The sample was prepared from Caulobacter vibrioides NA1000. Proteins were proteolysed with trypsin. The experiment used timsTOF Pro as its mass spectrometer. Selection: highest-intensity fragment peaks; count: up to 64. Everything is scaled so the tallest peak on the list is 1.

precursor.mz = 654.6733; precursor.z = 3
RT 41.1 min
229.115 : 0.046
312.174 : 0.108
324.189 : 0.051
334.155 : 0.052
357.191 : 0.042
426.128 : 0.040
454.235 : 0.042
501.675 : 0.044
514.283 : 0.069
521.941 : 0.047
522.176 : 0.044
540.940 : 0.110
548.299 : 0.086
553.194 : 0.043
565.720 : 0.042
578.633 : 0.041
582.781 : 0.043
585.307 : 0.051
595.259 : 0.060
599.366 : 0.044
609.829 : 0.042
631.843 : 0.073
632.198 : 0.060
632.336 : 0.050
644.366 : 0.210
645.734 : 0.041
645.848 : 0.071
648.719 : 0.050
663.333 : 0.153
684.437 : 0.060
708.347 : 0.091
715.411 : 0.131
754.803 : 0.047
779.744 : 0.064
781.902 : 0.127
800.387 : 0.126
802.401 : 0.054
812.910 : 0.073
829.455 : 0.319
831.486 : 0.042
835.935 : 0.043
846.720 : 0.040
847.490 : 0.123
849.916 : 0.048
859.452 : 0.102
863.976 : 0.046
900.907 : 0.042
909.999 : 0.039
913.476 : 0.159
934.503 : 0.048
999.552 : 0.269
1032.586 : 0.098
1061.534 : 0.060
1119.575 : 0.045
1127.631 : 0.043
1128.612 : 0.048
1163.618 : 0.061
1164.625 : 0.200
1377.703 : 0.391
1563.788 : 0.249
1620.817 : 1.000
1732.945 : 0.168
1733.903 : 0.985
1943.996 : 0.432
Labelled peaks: {"y_2 +HR": 312.174, "y_4 +VH": 548.299, "y_5 +D": 663.333, "y_6 +H": 800.387, "y_7 +L": 913.476, "y_9 +HL": 1163.618, "y_10++ +V": 631.843, "y_11 +D": 1377.703, "y_12 +W": 1563.788, "y_13 +G": 1620.817, "y_13+++": 540.940, "y_14 +L": 1733.903, "y_14+++": 578.633, "b_2 +EV": 229.115, "b_5 +LGW": 585.307, "y_13-NH3++": 802.401, "b_3-H2O": 324.189, "internal LGW": 357.191}
Top candidate: EVLGWDVHLLHDVHHR 0.99
Theoretical neutral mass: 1961.0020 Da
Precursor mass error: -2.0 ppm
Backbone bonds with an ion: 11 of 15
From protein: D-mannonate dehydratase CC0532 (CC_0532, Q9AAR4)
Location: 200-215
Organism: Caulobacter vibrioides
Neutral mass: 1960.998 Da
Residues whose order the peaks leave open: E1-V2, H8-L9, V13-H14, H15-R16